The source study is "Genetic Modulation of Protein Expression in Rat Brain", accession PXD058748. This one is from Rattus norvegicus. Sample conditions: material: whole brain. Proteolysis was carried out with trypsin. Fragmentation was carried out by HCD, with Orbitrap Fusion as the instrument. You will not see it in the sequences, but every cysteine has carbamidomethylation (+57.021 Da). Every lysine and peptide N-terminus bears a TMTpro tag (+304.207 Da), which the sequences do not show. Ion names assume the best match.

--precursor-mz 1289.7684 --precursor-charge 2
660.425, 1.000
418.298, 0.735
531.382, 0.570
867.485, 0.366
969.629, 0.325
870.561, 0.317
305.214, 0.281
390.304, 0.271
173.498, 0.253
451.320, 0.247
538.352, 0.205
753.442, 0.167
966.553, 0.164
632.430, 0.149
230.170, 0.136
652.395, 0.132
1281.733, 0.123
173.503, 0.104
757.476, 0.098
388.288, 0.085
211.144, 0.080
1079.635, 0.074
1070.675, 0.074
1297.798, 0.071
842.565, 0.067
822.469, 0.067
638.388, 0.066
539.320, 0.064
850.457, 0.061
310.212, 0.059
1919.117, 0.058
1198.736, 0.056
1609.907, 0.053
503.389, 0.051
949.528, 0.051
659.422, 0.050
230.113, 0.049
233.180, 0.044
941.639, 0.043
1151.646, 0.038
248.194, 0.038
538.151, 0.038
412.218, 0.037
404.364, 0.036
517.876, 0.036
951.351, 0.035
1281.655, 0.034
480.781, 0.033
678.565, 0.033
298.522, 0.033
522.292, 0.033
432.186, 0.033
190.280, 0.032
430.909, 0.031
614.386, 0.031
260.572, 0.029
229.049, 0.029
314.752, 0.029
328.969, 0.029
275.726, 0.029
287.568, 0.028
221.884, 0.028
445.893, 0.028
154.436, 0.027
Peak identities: y1 at 451.320; y2 at 538.352; y3 at 652.395; y4 at 753.442; y5 at 867.485; y6 at 966.553; y7 at 1079.635; y9 at 1281.733; y12 at 1609.907; y15 at 1919.117; b1 at 418.298; b2 at 531.382; b3 at 660.425; b4 at 757.476; b5 at 870.561; b6 at 969.629; b7 at 1070.675; b8 at 1198.736; b9 at 1297.798; y5-NH3 at 850.457; y6-NH3 at 949.528; a1 at 390.304; a2 at 503.389; a3 at 632.430; a5 at 842.565; a6 at 941.639; PL internal at 211.144; TQ internal at 230.113; PLV internal at 310.212; PLVTQ internal at 539.320; PLVTQV internal at 638.388; tag ion at 305.214
Top candidate: LLEPLVTQVTTLVNTNSK
Certainty: 0.98
Modifications: only the fixed ones
Formula: C103[13C]14H202N24[15N]4O35
Theoretical neutral mass: 2577.5238 Da
Precursor error: -0.6 ppm
Explained intensity: 80%
Bonds covered: 16 of 17
Observed mass: 2577.522 Da